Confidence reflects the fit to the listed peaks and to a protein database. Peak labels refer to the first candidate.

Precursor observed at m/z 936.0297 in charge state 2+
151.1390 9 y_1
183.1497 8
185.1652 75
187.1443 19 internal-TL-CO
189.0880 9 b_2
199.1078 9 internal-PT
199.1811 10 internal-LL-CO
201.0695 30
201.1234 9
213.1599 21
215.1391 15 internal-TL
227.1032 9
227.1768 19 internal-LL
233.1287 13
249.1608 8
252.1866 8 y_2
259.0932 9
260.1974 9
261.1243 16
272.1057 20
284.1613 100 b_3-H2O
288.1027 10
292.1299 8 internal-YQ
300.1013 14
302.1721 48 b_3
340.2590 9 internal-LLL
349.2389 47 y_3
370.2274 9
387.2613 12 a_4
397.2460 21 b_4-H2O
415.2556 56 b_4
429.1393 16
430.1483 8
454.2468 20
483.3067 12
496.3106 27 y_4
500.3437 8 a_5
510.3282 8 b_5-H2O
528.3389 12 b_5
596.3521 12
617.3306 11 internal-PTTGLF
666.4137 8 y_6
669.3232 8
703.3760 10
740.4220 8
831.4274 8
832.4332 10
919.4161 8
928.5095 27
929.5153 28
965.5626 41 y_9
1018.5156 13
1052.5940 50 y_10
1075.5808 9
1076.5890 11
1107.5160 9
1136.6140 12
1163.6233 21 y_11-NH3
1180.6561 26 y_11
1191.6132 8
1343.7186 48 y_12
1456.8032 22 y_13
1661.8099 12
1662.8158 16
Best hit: STLLLYQSPTTGLFPTK(+4)
Probability: 0.99
Precursor error: +3.1 ppm | Protein: Phosphorylase b kinase regulatory subunit beta (PHKB, Q93100) | Protein positions: 58-74 | Taxon: Homo sapiens | Residues the ladder does not order: S1-T2, P9-T11, G12-L13

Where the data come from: The sample under study is from Homo sapiens. Sample details: strain: HAP1; material: cells; dose: 5 µM; time: 4 hours; extract: diGly (ubiquitin remnant) peptide enrichment. Enzyme: trypsin. Spectra from Q Exactive Plus, fragmentation method HCD.